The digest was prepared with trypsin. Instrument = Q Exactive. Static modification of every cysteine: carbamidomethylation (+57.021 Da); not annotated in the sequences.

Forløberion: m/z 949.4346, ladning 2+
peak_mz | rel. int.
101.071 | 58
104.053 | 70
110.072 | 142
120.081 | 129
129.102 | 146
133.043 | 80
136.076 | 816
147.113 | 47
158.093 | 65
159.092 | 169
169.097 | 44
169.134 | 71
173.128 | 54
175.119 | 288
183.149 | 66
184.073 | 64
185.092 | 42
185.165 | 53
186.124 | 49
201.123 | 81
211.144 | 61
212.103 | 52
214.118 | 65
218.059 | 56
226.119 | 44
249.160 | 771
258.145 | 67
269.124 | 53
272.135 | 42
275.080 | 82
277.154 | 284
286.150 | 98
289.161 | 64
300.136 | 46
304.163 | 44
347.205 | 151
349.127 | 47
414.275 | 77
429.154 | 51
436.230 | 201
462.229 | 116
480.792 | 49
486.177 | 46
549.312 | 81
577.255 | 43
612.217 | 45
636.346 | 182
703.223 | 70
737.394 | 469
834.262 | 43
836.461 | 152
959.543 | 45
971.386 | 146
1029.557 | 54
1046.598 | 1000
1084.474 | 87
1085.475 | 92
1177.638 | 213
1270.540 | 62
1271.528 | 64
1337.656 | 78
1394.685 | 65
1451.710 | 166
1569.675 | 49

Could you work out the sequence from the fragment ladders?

The precursor ion at m/z 949.4346 carries charge 2+, so its neutral mass is 1896.855 Da.

Reading the y ions from the C-terminus, with water plus a proton (19.018) as the start:
y1 175.119: +156.101 = R
y2 289.161: +114.042 = N
y3 436.230: +147.069 = F
y4 549.312: +113.082 = L/I
y5 636.346: +87.034 = S
y6 737.394: +101.048 = T
y7 836.461: +99.067 = V
y9 1046.598: +210.137 = maybe L/I + P; order not shown
y10 1177.638: +131.040 = M
y11 1337.656: +160.018 = C(+57.02)
y12 1394.685: +57.029 = G
y13 1451.710: +57.025 = G
Difference between MH+ and the last y ion: 446.15 = an unread stretch

So far the sequence reads [gap 446.15]GGCM[gap 210.137]VTSLFNR, with masses in place of the unread parts. L stands for leucine or isoleucine, which have the same mass.

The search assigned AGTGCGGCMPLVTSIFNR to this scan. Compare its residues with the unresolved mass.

AGTGC[Carbamidomethyl] weighs 446.158, for the gap of 446.15.
PL weighs 210.137, for the gap of 210.137.
The whole peptide comes to 1896.864 Da, against 1896.855 measured.

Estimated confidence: secure
Peak labels:
| m/z | ion |
|---|---|
| 175.119 | y1+ |
| 289.161 | y2+ |
| 436.230 | y3+ |
| 549.312 | y4+ |
| 636.346 | y5+ |
| 737.394 | y6+ |
| 836.461 | y7+ |
| 1046.598 | y9+ |
| 1177.638 | y10+ |
| 1337.656 | y11+ |
| 1394.685 | y12+ |
| 1451.710 | y13+ |
| 158.093 | y1-NH3+ |
| 272.135 | y2-NH3+ |
| 212.103 | b3-H2O+ |
| 269.124 | b4-H2O+ |
| 429.154 | b5-H2O+ |
| 486.177 | b6-H2O+ |
| 703.223 | b8-H2O+ |
| 834.262 | b9-H2O+ |
| 101.071 | a2+ |
| 173.128 | internal-VT-CO |
| 183.149 | internal-PL-CO |
| 201.123 | internal-VT |
| 211.144 | internal-PL |
| 218.059 | internal-GC |
| 275.080 | internal-GCG |
| 104.053 | immonium M |
| 120.081 | immonium F |
| 133.043 | immonium C(cam) |